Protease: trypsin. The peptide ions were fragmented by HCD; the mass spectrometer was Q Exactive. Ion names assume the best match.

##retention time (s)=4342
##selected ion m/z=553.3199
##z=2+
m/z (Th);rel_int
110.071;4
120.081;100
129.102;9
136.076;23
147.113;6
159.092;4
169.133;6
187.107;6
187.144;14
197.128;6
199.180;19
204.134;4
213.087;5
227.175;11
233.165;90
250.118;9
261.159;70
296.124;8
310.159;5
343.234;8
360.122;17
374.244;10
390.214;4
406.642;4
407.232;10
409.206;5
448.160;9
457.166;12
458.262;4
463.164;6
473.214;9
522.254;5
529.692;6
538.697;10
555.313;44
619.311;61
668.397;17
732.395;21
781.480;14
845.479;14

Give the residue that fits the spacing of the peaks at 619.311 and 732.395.
The distance between the peaks is 113.084, which fits the residue mass of leucine or isoleucine (L/I), 113.084.

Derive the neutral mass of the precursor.
1104.625 Da, obtained as 2 × (m/z − 1.00728).

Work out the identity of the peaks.
147.113 = y1 +K, 407.232 = y3 +M(+15.99)L, 522.254 = y4 +D, 619.311 = y5 +P, 310.159 = y5^2, 732.395 = y6 +L, 845.479 = y7 +I, 261.159 = b2 +FL, 374.244 = b3 +I, 129.102 = y1-H2O, 343.234 = y3-CH4SO, 458.262 = y4-CH4SO, 555.313 = y5-CH4SO, 668.397 = y6-CH4SO, 781.480 = y7-CH4SO, 233.165 = a2, 199.180 = int. LI-CO, 213.087 = int. PD, 227.175 = int. LI, 360.122 = int. PDM(+15.99), 120.081 = Imm-F

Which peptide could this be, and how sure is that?
FLILPDM(+15.99)LK - 99%

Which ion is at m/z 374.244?
m/z 374.244 is b3: the first 3 residues (FLI), charge 1+.

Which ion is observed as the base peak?
m/z 120.081: Imm-F, the immonium ion of phenylalanine.

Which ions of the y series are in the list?
y1, y3, y4, y5, y6 and y7.

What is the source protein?
Small nuclear ribonucleoprotein Sm D3 (SmD3, O44437), residues 70 to 78.